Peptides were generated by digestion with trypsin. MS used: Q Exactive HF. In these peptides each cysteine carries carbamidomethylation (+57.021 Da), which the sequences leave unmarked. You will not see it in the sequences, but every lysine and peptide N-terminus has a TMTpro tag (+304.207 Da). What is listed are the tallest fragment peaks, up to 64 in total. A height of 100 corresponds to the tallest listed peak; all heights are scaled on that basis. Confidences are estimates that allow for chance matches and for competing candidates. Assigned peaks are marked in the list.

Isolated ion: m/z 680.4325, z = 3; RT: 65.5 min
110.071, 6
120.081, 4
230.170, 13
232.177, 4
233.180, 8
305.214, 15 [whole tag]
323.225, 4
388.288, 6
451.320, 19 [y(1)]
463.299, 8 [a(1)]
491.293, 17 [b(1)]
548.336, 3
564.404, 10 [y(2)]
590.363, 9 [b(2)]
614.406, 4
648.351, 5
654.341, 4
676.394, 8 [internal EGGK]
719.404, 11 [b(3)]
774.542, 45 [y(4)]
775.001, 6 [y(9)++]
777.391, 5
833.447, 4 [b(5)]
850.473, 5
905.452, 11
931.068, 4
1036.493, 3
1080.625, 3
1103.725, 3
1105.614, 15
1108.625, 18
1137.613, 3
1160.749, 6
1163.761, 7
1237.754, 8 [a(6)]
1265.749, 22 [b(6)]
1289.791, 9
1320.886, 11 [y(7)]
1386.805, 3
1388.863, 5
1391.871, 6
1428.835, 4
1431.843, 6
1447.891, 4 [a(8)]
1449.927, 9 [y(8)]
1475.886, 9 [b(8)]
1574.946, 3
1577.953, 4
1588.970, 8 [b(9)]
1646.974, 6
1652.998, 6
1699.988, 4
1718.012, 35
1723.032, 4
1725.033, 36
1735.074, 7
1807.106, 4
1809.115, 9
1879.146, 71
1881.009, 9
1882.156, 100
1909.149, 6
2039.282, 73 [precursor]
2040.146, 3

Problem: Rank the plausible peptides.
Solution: WVEGGKPLLK [0.99]

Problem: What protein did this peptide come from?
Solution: Dedicator of cytokinesis 9 (Dock9, F1LSM8), residues 800 to 809.

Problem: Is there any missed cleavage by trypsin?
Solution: Count: 0.